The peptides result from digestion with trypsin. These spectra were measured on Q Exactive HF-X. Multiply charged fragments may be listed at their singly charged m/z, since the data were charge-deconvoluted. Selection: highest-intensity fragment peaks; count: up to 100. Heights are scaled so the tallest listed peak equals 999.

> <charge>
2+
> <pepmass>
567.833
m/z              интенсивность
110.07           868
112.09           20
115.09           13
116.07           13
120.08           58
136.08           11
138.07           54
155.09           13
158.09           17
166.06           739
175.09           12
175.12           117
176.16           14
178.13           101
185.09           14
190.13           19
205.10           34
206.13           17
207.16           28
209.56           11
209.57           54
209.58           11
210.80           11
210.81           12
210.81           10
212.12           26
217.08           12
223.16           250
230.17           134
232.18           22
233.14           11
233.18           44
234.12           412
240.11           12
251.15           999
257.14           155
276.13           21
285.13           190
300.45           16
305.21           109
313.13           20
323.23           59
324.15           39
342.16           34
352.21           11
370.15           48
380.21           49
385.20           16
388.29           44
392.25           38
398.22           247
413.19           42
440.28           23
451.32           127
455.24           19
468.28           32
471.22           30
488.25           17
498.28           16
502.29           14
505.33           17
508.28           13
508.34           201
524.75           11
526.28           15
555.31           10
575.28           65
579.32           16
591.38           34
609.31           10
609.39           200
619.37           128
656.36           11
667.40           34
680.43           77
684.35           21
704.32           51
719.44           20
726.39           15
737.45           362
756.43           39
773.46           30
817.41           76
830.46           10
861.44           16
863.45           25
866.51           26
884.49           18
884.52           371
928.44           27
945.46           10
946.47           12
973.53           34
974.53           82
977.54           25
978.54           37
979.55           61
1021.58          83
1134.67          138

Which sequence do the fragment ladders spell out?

Precursor (2+) at m/z 567.833: neutral mass 1133.651 Da.

y series, read from the C-terminus, beginning at water plus a proton (19.018):
y1 451.32: +432.30 = K(+304.21)
y2 508.34: +57.02 = G
y3 609.39: +101.05 = T
y4 680.43: +71.04 = A
y5 737.45: +57.02 = G
y6 884.52: +147.07 = F
y7 1021.58: +137.06 = H
Last y -> MH+ (whole peptide): 113.08 = L/I

From a start of one proton (1.007), the b ions read from the N-terminal end:
b2 251.15: +250.14 = possibly H + L/I
b3 398.22: +147.07 = F
b4 455.24: +57.02 = G
b5 526.28: +71.04 = A
b7 684.35: +158.07 = possibly A + S, or G + T
From the last b ion to the whole peptide (MH+ - H2O): 432.30 = K(+304.21)

matched_peptide = IHFGATGK(tmtpro); calculated_mass = 1133.652 Da. The ladders do not distinguish L from I.

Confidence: 0.99
Assignments: 451.32 = y(1), 508.34 = y(2), 609.39 = y(3), 680.43 = y(4), 737.45 = y(5), 884.52 = y(6), 1021.58 = y(7), 251.15 = b(2), 398.22 = b(3), 455.24 = b(4), 526.28 = b(5), 684.35 = b(7), 591.38 = y(3)-H2O, 719.44 = y(5)-H2O, 866.51 = y(6)-H2O, 502.29 = y(7)-H2O^2, 233.14 = b(2)-H2O, 380.21 = b(3)-H2O, 609.31 = b(6)-H2O, 223.16 = a(2), 498.28 = a(5), 1134.67 = prec, 205.10 = internal FG, 257.14 = internal HF-CO, 276.13 = internal FGA, 285.13 = internal HF, 342.16 = internal HFG, 413.19 = internal HFGA, 110.07 = Imm-H, 120.08 = Imm-F, 305.21 = intact tag